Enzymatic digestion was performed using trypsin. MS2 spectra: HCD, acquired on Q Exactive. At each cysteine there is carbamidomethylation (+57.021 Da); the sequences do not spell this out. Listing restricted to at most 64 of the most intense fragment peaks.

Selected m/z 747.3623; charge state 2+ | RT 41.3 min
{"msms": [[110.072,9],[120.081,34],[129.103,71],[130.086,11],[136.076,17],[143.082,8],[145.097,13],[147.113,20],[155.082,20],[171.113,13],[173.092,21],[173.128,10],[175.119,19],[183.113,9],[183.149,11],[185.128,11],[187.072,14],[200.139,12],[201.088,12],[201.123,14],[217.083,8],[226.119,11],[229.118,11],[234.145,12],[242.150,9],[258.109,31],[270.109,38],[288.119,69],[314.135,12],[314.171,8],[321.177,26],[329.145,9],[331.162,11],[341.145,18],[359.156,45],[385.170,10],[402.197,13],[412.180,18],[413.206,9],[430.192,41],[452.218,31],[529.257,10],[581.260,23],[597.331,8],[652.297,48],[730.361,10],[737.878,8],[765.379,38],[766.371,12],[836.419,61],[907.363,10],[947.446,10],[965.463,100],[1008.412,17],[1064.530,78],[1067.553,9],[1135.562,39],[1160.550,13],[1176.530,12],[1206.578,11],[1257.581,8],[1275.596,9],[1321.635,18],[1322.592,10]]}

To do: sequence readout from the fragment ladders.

With a charge of 2+, the precursor at m/z 747.3623 amounts to 1492.710 Da as a neutral molecule.

y series read C-terminus first; origin at water plus a proton (19.018):
y1 147.113: +128.095 = K
y2 234.145: +87.032 = S
y3 321.177: +87.032 = S
y4 452.218: +131.041 = M
y5 581.260: +129.042 = E
y6 652.297: +71.037 = A
y7 765.379: +113.082 = L/I
y8 836.419: +71.040 = A
y9 965.463: +129.044 = E
y10 1064.530: +99.067 = V
y11 1135.562: +71.032 = A
y 1321.635: +186.073 = tentatively W, or A + D, or E + G, order unknown
MH+ minus the last y ion: 172.08 = tentatively A + T, order unknown

b fragments, read from the N-terminus, starting with one proton (1.007):
b2 173.092: +172.085 = tentatively A + T, order unknown
b3 288.119: +115.027 = D
b4 359.156: +71.037 = A
b5 430.192: +71.036 = A
b6 529.257: +99.065 = V

These steps get as far as <172.085>DAAVEALAEMSSK, leaving the gaps open. I and L are not distinguished.

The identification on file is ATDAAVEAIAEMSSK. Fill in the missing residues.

The gap of 172.085 is AT, calculated 172.085.
Calculated mass 1492.708 Da; observed 1492.710 Da.

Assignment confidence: 0.99
Explained peaks:
147.113  y1 +K
234.145  y2 +S
321.177  y3 +S
452.218  y4 +M
581.260  y5 +E
652.297  y6 +A
765.379  y7 +I
836.419  y8 +A
965.463  y9 +E
1064.530  y10 +V
1135.562  y11 +A
1321.635  y13 +DA
173.092  b2 +AT
288.119  b3 +D
359.156  b4 +A
430.192  b5 +A
529.257  b6 +V
129.103  y1-H2O
130.086  y1-NH3
947.446  y9-H2O
155.082  b2-H2O
270.109  b3-H2O
341.145  b4-H2O
412.180  b5-H2O
145.097  a2
331.162  a4
402.197  a5
143.082  int. AA
171.113  int. AV
185.128  int. AI
187.072  int. DA
201.088  int. EA
201.123  int. VE-CO
217.083  int. TD
229.118  int. VE
242.150  int. AAV
258.109  int. DAA
314.171  int. EAI